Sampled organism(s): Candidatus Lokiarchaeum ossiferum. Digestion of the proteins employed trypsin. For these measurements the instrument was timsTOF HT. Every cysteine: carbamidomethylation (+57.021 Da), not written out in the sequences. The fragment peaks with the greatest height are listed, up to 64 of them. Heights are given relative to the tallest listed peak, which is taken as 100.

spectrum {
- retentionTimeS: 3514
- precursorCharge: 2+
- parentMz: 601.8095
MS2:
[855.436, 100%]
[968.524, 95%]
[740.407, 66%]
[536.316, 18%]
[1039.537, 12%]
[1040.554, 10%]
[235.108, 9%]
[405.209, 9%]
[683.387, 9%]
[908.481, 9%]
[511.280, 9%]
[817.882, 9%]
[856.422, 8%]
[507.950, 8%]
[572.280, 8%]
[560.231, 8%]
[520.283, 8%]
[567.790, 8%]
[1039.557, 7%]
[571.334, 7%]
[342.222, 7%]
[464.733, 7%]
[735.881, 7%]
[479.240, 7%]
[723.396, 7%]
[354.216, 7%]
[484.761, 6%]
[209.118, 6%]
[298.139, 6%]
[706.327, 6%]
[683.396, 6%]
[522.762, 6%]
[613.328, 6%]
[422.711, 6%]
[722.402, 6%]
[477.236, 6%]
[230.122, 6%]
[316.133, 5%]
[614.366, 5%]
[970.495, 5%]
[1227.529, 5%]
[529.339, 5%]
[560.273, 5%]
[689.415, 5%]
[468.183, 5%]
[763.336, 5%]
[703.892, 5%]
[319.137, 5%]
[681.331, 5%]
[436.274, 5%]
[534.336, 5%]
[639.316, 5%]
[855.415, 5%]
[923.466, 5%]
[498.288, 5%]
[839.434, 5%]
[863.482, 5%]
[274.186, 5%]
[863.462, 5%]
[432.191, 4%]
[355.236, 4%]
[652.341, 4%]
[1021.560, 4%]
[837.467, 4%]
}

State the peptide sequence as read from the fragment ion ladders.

The precursor sits at m/z 601.8095 with charge 2+, so the neutral mass is 1201.604 Da.

Here is the y series, read from the C-terminus and starting from water plus a proton (19.018):
y? 536.316: +517.298 = an unread stretch
y? 683.387: +147.071 = F
y? 740.407: +57.020 = G
y? 855.436: +115.029 = D
y? 968.524: +113.088 = L/I
y? 1039.557: +71.033 = A
Subtracting the last y ion from MH+: 163.05 = Y

These steps get as far as YALDGF(517.298 Da), leaving the gaps open. I and L are not distinguished.

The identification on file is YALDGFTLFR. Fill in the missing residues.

517.298: TLFR, 517.301 by calculation
Whole peptide: calculated 1201.613 Da, measured 1201.604.

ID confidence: almost certain
Annotated peaks:
235.108,b2
484.761,y8++
511.280,y9-H2O++
520.283,y9++
536.316,y4
683.387,y5
722.402,y6-H2O
740.407,y6
855.436,y7
968.524,y8
1039.557,y9